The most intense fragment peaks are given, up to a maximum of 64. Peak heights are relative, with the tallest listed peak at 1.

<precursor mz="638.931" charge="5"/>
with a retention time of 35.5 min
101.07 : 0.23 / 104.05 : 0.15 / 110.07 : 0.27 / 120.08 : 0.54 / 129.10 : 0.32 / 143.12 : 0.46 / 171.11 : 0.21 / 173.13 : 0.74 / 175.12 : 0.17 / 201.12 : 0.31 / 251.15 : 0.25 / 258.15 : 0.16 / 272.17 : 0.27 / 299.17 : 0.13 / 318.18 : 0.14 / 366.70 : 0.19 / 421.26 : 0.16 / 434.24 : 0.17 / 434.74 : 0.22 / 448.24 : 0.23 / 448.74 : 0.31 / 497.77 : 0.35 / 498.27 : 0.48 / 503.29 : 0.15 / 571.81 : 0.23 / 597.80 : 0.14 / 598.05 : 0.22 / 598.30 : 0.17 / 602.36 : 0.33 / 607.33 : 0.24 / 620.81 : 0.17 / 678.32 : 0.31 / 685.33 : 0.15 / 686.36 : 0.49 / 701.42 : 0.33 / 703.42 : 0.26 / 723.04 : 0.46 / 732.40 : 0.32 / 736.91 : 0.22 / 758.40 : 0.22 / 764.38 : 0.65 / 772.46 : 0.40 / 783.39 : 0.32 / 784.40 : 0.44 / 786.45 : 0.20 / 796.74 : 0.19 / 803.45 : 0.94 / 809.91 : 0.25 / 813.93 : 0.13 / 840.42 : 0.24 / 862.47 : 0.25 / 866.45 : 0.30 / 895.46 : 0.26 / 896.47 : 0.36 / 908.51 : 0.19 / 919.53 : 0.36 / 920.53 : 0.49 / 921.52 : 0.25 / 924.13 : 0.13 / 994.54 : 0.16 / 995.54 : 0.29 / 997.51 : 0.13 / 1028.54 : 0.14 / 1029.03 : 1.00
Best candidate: AVLHPVDAPPAEWKNPLDAFTHTLEHER
Match confidence: 0.90
PTMs: none | Elemental formula: C145H216N40O42 | Bond coverage: 12 of 27 | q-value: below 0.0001 | Precursor neutral mass: 3189.619 Da
Peak annotations:
110.07 → H immonium
120.08 → F immonium
143.12 → a(2)
171.11 → b(2)
175.12 → y(1)
366.70 → b(7)(2+)
421.26 → b(4)
620.81 → y(10)(2+)
678.32 → y(11)(2+)
732.40 → b(7)
764.38 → y(19)(3+)
783.39 → y(13)(2+)
784.40 → y(6)
796.74 → y(20)(3+)
803.45 → b(8)
840.42 → y(14)(2+)
895.46 → y(15)-18(2+)
924.13 → y(24)(3+)
997.51 → y(16)(2+)

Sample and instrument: The study's record names Nitratidesulfovibrio vulgaris str. Hildenborough and Methanococcus maripaludis S2. Sample details: material: whole cells; medium: CCMA medium, anaerobic, 37 °C; time: stationary phase. The enzyme used for digestion was trypsin. Setup: Orbitrap Exploris 480, HCD.